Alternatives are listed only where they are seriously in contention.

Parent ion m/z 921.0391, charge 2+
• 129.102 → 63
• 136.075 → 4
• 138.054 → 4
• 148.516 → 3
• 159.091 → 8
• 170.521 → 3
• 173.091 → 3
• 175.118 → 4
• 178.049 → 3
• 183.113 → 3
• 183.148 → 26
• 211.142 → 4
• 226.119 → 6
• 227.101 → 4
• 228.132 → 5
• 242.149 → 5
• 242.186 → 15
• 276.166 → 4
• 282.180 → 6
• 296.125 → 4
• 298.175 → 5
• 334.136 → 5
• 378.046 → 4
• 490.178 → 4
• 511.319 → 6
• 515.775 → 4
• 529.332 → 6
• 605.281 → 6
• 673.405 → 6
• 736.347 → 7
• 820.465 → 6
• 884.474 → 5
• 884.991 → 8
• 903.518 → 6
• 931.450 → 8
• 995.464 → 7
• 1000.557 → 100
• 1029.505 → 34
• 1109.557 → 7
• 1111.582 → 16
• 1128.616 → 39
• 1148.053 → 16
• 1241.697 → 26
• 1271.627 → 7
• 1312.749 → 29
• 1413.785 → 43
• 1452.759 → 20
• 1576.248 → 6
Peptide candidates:
- VSLKTALQPMVSALNIR [very high, 99%]
Modifications: none
Chemical formula: C81H145N23O23S
Theoretical neutral mass: 1840.0604 Da
Source protein: Uromodulin (UMOD, P07911)
Protein positions: 433-449
Order not shown by the fragments: V1-K4, M10-V11, S12-I16
Fragment ions:
* 173.091 = internal-TA
* 175.118 = y1
* 226.119 = internal-QP
* 228.132 = internal-LN
* 242.149 = internal-LQ
* 242.186 = internal-LK
* 282.180 = b3-H2O
* 511.319 = b5-H2O
* 529.332 = b5
* 673.405 = y6
* 903.518 = y8
* 1000.557 = y9
* 1111.582 = y10-NH3
* 1128.616 = y10
* 1241.697 = y11
* 1312.749 = y12
* 1413.785 = y13

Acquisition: The sample under study is from Homo sapiens. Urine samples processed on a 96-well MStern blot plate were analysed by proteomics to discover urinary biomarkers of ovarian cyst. Protein digestion was performed with trypsin. Fragmentation: HCD.